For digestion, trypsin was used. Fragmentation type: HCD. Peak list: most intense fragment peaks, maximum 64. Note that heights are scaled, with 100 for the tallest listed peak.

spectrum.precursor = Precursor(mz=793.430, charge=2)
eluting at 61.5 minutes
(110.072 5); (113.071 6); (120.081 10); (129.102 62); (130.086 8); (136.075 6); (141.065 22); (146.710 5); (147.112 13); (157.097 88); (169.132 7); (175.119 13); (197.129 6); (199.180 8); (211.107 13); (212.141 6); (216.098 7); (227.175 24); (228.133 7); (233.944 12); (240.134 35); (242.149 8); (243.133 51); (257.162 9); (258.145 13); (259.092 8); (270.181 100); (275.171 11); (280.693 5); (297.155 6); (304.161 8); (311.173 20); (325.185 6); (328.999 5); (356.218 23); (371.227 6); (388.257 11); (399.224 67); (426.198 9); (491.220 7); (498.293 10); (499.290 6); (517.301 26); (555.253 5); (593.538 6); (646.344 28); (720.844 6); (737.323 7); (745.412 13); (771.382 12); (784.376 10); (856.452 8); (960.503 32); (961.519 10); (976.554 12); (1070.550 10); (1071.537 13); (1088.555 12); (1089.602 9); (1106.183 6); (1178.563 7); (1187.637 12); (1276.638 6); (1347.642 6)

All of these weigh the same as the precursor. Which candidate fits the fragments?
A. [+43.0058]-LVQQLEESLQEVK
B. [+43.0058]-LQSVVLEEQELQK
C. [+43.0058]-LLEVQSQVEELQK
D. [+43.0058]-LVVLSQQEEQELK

Answer: C ([+43.0058]-LLEVQSQVEELQK). For the b and y ions, the match counts are 2 for A, 5 for B, 13 for C and 4 for D.

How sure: 90%
Annotated peaks: 270.181 b2, 157.097 b1, 399.224 b3, 129.102 a1, 243.133 int(LE), 960.503 y8, 646.344 y5, 517.301 y4, 258.145 y2-NH3, 147.112 y1, 1071.537 y9-NH3, 745.412 y6, 1187.637 y10, 1088.555 y9, 275.171 y2, 388.257 y3, 1070.550 y9-H2O, 498.293 b4, 257.162 y2-H2O, 856.452 y7-NH3, 242.149 int(LQ), 130.086 y1-NH3, 259.092 int(EE), 228.133 int(VQ), 216.098 int(QS), 371.227 a3, 499.290 y4-H2O